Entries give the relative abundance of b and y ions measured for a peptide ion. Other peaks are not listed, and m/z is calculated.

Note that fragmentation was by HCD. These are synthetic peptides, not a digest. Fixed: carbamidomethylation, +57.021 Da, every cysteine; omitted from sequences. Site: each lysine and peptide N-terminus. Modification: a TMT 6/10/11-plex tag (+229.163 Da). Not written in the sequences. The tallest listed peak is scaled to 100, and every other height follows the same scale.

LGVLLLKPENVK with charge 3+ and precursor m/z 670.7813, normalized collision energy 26
343.254 13 b1
499.344 7 b3
586.874 13 y6^2
598.431 100 b7^2
643.416 13 y7^2
699.958 7 y8^2
711.478 13 b9^2
756.500 13 y9^2
815.482 53 y5
834.545 20 y11^2

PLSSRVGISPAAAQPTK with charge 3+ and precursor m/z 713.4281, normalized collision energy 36
287.692 11 y3^2
376.276 32 y1
385.740 4 b5^2
440.307 4 b2
463.785 2 b7^2
477.323 15 y2
520.327 3 b8^2
527.339 2 b3
563.843 10 b9^2
574.376 100 y3
612.369 2 b10^2
614.371 2 b4
635.372 1 y11^2
647.888 16 b11^2
683.406 32 b12^2
702.435 11 y4
718.925 27 b13^2
770.472 2 b5
773.472 13 y5
782.954 50 b14^2
806.473 2 y14^2
844.509 7 y6
849.989 7 y15^2
882.004 2 b16^2
906.531 4 y16^2
915.546 4 y7
1012.599 12 y8
1039.646 3 b8
1099.631 5 y9
1126.678 5 b9
1294.768 3 b11
1365.805 4 b12
1368.805 1 y12
1436.842 7 b13
1564.901 9 b14

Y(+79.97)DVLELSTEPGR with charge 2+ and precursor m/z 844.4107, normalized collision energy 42
175.119 53 y1
232.140 5 y2
329.193 100 y3
458.236 4 y4
473.200 14 b1
588.227 73 b2
646.315 8 y6
687.295 35 b3
759.400 16 y7
800.379 19 b4
888.442 6 y8
929.422 38 b5
1001.526 7 y9
1042.506 6 b6
1100.595 15 y10
1215.622 6 y11

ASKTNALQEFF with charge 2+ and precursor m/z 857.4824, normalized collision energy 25
166.086 1 y1
301.207 2 b1
313.155 2 y2
442.197 1 y3
480.798 3 b5^2
516.316 5 b6^2
570.256 3 y4
572.858 16 b7^2
636.887 37 b8^2
683.340 1 y5
701.409 91 b9^2
745.497 2 b3
774.943 100 b10^2
846.545 1 b4
960.588 1 b5
1031.625 2 b6
1144.709 5 b7
1272.768 2 b8
1413.758 2 y10

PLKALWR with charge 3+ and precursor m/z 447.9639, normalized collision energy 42
175.119 100 y1
327.223 4 b1
361.198 16 y2
399.286 92 b3^2
434.805 98 b4^2
440.307 13 b2
451.792 8 y5^2
474.282 10 y3
491.347 34 b5^2
508.334 6 y6^2
545.319 18 y4
797.565 5 b3
868.602 2 b4
902.577 1 y5

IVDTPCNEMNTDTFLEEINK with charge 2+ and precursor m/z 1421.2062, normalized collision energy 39
343.254 41 b1
376.276 21 y1
442.323 21 b2
490.319 27 y2
557.350 100 b3
603.403 17 y3
658.397 31 b4
732.445 18 y4
861.488 12 y5
915.481 3 b6
974.572 10 y6
1029.524 7 b7
1121.640 5 y7
1158.566 10 b8
1222.688 11 y8
1289.607 5 b9
1337.715 4 y9
1403.650 3 b10

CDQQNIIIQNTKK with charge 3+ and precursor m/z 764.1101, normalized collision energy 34
367.270 6 y2^2
376.276 54 y1
390.201 21 b1
417.794 13 y3^2
474.816 33 y4^2
505.228 90 b2
538.845 38 y5^2
595.387 50 y6^2
633.286 33 b3
651.929 33 y7^2
708.471 10 y8^2
733.534 24 y2
761.345 41 b4
765.493 24 y9^2
829.522 15 y10^2
834.581 24 y3
875.388 100 b5
893.551 33 y11^2
948.624 41 y4
951.065 8 y12^2
958.027 9 b12^2
988.472 74 b6
1076.683 44 y5
1101.556 40 b7
1189.767 38 y6
1214.640 12 b8
1302.851 18 y7

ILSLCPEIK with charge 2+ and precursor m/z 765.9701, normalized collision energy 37
343.254 77 b1
358.231 1 y4^2
376.276 57 y1
438.247 1 y5^2
456.338 47 b2
489.360 37 y2
543.370 56 b3
618.402 6 y3
656.454 32 b4
715.455 100 y4
816.485 44 b5
875.486 39 y5
988.570 13 y6
1042.580 18 b7
1075.602 26 y7
1155.665 8 b8
1188.686 28 y8